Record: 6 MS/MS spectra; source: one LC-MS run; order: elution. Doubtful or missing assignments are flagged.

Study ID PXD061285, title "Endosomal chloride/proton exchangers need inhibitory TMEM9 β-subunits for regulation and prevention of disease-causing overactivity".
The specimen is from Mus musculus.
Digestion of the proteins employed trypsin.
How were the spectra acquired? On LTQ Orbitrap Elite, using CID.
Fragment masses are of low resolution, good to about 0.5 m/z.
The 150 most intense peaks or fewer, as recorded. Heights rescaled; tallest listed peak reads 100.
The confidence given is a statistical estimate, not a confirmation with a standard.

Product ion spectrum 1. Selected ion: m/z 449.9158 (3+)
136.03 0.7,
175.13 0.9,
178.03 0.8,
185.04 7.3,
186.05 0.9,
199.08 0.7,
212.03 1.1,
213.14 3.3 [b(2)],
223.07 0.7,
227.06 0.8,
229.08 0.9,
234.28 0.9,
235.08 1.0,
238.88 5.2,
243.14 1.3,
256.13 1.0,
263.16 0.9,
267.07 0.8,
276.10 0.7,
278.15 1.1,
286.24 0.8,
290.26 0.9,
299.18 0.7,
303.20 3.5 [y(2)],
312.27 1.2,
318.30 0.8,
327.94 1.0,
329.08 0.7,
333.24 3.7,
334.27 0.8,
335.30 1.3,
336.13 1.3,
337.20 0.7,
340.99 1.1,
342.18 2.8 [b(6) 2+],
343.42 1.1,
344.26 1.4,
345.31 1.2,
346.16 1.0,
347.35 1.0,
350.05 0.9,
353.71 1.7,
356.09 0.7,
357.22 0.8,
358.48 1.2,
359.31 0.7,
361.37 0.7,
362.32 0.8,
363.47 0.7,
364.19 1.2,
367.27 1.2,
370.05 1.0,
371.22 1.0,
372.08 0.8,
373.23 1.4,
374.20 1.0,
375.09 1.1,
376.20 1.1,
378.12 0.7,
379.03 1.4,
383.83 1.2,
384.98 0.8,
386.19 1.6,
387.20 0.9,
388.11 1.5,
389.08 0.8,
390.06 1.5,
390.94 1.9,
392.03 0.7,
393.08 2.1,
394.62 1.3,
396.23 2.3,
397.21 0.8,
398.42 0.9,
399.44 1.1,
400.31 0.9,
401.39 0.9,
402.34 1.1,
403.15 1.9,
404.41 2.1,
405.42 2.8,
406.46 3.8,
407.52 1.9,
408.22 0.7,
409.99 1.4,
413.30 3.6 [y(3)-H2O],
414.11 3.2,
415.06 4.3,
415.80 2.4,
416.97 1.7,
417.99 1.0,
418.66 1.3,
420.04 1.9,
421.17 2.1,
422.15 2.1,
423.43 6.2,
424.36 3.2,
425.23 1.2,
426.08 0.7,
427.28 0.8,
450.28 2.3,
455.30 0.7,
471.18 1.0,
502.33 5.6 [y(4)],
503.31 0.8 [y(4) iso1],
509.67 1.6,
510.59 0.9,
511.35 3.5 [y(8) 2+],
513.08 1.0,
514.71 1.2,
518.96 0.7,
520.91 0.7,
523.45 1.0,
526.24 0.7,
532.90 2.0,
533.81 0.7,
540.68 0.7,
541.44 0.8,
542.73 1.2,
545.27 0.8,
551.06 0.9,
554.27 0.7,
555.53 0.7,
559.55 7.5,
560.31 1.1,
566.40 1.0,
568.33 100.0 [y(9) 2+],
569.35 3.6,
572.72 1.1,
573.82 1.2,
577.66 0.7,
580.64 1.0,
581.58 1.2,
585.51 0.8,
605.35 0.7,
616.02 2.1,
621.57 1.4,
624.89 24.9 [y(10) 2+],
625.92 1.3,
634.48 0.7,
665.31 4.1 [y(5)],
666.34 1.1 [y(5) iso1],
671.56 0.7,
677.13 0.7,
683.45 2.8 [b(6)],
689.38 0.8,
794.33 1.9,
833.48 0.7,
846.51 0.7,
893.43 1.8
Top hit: VLNKVEYAQQR (secure, 99%)
Elemental formula: C59H98N18O18; Precursor mass error: -3.8 ppm; Bonds covered: 6 of 10; From protein: Transmembrane protein 9B (Tmem9b, Q9JJR8); Location: 169-179; Neutral mass: 1346.726 Da

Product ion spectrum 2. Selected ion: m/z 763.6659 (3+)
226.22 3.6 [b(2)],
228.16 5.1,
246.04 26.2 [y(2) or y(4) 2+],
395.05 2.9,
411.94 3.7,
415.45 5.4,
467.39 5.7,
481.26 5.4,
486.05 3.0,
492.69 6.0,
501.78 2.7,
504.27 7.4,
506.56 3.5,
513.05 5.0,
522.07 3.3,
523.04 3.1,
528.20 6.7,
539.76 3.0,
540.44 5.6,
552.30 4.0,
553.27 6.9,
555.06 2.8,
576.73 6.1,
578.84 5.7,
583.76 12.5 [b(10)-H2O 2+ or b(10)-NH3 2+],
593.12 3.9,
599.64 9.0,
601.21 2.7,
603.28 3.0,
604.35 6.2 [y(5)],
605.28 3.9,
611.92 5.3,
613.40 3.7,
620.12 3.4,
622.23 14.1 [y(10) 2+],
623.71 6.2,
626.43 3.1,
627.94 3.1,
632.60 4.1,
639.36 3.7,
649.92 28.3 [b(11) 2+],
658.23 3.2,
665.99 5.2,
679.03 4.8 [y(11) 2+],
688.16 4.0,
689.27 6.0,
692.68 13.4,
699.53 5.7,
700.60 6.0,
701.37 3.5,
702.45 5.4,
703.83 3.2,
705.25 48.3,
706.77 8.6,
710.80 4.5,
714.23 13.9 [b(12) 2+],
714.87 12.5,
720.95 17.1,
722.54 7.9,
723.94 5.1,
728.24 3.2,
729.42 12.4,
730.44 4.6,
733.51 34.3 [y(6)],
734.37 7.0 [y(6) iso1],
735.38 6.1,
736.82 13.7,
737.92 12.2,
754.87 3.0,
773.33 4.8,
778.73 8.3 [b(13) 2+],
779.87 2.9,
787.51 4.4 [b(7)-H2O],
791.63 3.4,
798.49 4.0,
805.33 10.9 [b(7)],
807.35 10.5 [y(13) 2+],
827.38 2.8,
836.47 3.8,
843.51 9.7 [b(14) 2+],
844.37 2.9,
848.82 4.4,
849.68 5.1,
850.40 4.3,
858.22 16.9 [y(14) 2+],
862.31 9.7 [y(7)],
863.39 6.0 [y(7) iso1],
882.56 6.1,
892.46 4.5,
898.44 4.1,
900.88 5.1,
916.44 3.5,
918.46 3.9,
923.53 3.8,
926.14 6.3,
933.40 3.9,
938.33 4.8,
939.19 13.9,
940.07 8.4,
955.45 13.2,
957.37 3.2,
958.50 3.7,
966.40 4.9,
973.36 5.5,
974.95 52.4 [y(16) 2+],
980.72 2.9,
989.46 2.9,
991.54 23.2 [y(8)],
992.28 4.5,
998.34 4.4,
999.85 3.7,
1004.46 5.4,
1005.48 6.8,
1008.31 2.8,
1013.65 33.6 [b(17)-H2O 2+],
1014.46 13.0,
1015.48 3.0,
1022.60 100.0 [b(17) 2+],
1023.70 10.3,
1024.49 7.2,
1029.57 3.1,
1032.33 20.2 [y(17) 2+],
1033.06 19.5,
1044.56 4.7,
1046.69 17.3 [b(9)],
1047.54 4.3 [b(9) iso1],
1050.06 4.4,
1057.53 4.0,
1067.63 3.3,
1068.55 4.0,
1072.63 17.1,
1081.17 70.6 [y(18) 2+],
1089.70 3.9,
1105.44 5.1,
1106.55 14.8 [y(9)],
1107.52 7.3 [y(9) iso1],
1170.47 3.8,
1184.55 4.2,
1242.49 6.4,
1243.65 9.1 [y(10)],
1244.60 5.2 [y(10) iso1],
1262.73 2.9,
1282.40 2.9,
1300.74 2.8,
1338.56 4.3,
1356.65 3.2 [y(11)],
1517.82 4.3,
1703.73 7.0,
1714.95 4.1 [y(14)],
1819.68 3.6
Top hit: KPDAYTEQLHN(+0.98)EEENEDAR (favoured, 65%); KPDAYTEQ(+0.98)LHNEEENEDAR (outside chance, 25%)
The doubt is over which residue is modified.
From protein: Proton-transporting V-type ATPase complex assembly regulator TMEM9 (Tmem9, Q9CR23); Location: 118-136; Neutral mass: 2287.976 Da

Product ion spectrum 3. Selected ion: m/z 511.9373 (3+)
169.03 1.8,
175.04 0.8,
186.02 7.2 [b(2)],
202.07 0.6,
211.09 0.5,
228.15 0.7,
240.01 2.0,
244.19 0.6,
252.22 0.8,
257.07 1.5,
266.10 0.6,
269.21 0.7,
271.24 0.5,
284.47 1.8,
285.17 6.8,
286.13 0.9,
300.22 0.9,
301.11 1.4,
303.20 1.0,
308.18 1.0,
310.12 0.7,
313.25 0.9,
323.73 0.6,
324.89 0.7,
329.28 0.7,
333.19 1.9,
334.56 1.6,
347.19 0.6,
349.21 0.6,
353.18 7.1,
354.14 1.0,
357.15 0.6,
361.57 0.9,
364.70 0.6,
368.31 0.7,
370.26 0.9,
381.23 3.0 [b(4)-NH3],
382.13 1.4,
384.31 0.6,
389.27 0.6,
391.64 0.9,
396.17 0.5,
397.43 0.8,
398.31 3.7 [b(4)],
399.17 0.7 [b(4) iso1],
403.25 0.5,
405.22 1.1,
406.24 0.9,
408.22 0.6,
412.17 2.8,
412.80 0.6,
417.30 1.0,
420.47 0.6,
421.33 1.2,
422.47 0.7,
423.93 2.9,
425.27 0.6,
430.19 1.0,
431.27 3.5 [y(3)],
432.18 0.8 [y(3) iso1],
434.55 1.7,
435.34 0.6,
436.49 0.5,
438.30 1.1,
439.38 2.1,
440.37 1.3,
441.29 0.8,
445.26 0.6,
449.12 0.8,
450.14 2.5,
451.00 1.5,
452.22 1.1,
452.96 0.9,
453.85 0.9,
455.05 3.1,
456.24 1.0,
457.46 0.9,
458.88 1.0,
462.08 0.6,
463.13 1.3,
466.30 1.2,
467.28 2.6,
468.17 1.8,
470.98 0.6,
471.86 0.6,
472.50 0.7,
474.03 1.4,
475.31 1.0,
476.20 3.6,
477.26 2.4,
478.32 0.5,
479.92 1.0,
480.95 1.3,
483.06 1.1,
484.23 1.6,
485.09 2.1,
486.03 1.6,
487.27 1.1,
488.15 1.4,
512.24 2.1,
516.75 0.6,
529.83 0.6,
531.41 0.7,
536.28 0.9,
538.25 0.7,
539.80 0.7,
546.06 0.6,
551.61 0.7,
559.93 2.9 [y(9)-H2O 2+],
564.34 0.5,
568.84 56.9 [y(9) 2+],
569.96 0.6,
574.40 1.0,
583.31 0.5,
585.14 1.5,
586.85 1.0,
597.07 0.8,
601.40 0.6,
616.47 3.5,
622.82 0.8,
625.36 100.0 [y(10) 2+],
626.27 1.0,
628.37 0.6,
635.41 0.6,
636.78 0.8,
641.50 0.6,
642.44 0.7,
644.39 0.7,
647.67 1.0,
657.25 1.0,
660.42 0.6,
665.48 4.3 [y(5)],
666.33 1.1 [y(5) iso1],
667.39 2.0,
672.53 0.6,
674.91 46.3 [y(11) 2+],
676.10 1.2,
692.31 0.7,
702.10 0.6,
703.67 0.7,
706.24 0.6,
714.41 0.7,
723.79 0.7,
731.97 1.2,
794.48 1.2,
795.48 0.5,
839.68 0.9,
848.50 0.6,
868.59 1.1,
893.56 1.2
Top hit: ANVLN(+0.98)KVEYAQQR (probable, 95%)
Elemental formula: C66H108N20O22; Precursor mass error: -3.0 ppm; Bonds covered: 5 of 12; From protein: Transmembrane protein 9B (Tmem9b, Q9JJR8); Location: 167-179; Neutral mass: 1532.790 Da

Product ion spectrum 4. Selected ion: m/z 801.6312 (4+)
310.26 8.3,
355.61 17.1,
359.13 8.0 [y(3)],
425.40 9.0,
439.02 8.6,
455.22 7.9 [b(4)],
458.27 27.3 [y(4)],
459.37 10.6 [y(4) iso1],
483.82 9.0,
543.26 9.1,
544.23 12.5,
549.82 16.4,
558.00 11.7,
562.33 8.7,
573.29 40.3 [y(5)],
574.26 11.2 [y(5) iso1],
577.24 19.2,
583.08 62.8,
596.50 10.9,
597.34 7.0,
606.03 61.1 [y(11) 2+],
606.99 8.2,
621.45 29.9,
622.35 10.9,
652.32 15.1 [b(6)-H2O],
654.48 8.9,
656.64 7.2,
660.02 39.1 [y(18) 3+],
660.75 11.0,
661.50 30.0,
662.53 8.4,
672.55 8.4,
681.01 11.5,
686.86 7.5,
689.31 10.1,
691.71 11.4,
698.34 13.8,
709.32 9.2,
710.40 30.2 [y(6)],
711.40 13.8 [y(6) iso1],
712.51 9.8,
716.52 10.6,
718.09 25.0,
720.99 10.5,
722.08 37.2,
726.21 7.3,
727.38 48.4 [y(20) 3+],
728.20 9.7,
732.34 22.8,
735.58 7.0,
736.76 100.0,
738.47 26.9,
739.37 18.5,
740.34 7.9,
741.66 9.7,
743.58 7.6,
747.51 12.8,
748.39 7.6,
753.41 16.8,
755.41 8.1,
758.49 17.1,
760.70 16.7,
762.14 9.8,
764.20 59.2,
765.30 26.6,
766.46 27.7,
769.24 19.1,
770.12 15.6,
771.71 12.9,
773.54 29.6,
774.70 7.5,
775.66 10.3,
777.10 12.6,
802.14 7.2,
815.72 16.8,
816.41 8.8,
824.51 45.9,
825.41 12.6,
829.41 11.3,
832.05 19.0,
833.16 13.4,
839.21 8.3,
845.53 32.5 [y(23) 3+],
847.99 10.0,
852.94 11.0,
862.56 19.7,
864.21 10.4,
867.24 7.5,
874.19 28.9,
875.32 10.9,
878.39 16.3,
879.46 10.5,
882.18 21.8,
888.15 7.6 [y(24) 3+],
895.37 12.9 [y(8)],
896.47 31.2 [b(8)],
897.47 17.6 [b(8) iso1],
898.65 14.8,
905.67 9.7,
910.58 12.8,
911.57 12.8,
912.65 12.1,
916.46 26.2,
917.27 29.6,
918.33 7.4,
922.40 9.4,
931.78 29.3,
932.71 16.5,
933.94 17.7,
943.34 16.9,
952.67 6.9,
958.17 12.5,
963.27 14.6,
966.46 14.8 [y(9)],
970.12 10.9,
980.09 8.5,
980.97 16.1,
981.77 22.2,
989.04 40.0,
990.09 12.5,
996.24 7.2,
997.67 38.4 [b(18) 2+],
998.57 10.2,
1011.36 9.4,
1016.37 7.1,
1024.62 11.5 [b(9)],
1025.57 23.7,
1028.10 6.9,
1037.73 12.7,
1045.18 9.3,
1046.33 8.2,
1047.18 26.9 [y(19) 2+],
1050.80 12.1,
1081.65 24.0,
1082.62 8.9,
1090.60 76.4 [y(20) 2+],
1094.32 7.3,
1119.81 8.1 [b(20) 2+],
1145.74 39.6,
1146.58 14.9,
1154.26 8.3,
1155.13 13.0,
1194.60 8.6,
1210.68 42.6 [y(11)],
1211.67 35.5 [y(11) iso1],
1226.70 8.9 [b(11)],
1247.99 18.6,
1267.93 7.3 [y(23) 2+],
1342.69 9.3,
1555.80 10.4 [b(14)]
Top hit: LFGHSQLLQSDDDVGDHQ(+0.98)PFANAHDVLAR (favoured, 70%); LFGHSQLLQ(+0.98)SDDDVGDHQPFANAHDVLAR (outside chance, 10%)
The doubt is over which residue is modified.
Neutral mass: 3202.496 Da

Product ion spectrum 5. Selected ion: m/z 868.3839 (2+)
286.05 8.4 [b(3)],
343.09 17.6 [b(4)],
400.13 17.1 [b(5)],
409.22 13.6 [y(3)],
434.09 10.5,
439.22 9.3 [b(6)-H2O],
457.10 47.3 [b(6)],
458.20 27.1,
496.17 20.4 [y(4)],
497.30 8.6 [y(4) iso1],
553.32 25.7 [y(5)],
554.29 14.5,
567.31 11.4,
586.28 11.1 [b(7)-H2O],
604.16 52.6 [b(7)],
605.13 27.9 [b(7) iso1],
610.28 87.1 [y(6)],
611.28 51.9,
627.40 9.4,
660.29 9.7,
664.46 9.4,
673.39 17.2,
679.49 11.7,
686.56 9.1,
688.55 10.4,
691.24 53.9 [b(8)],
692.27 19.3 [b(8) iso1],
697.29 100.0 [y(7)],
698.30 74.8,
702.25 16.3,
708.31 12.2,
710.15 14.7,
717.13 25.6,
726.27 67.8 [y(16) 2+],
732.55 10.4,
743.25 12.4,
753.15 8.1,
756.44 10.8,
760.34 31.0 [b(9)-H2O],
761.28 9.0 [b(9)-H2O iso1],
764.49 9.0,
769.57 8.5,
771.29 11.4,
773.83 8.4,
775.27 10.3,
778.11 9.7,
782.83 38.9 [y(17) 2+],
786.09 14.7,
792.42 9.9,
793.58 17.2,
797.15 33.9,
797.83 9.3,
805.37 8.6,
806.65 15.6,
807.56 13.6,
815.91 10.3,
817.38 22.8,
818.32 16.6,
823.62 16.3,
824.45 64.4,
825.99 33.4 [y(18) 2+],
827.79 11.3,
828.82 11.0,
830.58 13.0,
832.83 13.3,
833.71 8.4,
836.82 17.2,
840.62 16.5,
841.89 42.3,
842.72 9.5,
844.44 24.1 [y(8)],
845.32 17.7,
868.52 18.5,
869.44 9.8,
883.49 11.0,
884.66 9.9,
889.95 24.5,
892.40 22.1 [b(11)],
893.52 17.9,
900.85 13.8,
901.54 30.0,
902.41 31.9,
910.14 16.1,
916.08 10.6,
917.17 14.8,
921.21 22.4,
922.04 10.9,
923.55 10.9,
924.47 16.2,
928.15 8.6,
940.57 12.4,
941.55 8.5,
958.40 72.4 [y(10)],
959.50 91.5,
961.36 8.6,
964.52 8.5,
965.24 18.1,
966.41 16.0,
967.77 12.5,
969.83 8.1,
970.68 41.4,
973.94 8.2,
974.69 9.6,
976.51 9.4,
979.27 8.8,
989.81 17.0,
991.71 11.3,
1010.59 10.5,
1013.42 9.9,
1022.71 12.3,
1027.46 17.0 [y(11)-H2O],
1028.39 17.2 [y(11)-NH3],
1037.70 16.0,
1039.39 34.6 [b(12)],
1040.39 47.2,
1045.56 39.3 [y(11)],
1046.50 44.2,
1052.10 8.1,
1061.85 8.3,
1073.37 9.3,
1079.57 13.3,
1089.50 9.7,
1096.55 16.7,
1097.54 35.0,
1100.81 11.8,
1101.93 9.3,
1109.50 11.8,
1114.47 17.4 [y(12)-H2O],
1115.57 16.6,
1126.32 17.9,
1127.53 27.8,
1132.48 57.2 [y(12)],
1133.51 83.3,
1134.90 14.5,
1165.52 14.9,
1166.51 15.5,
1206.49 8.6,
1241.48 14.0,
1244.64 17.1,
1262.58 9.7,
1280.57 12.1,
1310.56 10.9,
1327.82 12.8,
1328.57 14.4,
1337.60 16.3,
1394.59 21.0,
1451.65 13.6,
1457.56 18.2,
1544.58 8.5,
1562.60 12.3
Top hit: (+27.99)-GSLGGGFSSGGFSGGSFSR (probable, 85%)
Elemental formula: C74H106N22O27; Precursor mass error: -3.8 ppm; Bonds covered: 15 of 18; From protein: Keratin, type I cytoskeletal 10 (KRT10, P13645); Location: 41-59; Neutral mass: 1734.753 Da

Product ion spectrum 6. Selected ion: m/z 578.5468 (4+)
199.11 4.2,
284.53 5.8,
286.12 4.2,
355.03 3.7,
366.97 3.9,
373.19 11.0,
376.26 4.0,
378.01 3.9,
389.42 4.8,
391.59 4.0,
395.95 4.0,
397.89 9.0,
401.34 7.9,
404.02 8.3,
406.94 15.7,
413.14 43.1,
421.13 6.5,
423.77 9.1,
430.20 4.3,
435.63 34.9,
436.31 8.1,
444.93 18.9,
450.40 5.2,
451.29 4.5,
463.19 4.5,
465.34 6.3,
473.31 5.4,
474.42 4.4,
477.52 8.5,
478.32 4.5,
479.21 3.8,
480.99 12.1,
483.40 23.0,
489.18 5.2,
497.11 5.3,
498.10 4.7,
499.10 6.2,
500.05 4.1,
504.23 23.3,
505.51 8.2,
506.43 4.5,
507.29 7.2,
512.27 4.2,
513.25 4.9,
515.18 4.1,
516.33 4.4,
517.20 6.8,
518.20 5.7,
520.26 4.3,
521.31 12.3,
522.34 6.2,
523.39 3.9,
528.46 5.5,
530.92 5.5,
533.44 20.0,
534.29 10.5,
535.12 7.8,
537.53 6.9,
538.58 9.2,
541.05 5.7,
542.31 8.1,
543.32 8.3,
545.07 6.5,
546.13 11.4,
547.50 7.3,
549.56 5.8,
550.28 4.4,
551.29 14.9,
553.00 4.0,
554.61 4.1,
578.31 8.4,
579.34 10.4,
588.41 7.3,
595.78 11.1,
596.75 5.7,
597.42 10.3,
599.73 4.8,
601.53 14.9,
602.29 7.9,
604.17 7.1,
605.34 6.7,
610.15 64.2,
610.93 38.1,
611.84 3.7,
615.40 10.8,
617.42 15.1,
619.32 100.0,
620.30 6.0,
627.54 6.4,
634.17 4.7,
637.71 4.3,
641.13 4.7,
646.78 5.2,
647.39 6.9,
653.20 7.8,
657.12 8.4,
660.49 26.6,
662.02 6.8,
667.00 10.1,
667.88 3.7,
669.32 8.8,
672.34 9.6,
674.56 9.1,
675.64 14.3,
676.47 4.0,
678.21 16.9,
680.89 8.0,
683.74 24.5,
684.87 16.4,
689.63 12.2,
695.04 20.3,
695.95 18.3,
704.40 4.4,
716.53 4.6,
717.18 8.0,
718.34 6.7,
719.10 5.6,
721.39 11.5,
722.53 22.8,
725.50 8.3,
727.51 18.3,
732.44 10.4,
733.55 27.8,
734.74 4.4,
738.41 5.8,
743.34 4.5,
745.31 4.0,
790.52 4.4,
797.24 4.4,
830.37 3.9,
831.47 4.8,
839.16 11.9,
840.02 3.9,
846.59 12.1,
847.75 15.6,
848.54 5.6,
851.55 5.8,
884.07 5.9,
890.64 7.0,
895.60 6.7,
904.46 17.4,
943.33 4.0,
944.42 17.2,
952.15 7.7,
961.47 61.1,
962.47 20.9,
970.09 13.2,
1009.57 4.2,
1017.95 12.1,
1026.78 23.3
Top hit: unidentified
Neutral mass: 2310.158 Da